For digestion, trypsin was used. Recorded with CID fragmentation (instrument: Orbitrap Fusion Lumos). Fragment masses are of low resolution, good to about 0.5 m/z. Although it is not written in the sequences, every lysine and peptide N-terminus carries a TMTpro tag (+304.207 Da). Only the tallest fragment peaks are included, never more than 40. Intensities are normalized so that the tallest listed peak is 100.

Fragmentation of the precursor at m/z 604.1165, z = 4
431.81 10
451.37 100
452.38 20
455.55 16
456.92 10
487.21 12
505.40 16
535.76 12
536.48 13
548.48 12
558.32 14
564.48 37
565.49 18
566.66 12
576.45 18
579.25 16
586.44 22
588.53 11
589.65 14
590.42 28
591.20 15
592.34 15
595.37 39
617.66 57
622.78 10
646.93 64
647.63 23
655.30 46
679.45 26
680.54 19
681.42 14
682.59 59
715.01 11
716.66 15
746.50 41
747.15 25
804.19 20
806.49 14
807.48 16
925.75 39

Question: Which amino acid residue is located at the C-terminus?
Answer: Lysine (K)

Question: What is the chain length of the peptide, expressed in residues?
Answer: 13 residues in total.

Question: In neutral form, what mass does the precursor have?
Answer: Result 2412.437 Da; calc: (m/z − 1.00728) × 4.

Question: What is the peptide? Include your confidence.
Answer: KLESILAQDQDLK (99%)

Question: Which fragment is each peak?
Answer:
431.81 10 ?
451.37 100 y1+
452.38 20 y1+ isotope
455.55 16 ?
456.92 10 ?
487.21 12 ?
505.40 16 ?
535.76 12 ?
536.48 13 ?
548.48 12 ?
558.32 14 ?
564.48 37 y2+
565.49 18 y2+ isotope
566.66 12 ?
576.45 18 ?
579.25 16 ?
586.44 22 ?
588.53 11 ?
589.65 14 ?
590.42 28 b5++
591.20 15 ?
592.34 15 ?
595.37 39 ?
617.66 57 y8++
622.78 10 ?
646.93 64 b6++
647.63 23 ?
655.30 46 ?
679.45 26 y3+
680.54 19 ?
681.42 14 ?
682.59 59 b7++
715.01 11 ?
716.66 15 ?
746.50 41 b8++
747.15 25 ?
804.19 20 b9++
806.49 14 ?
807.48 16 y4+
925.75 39 b11++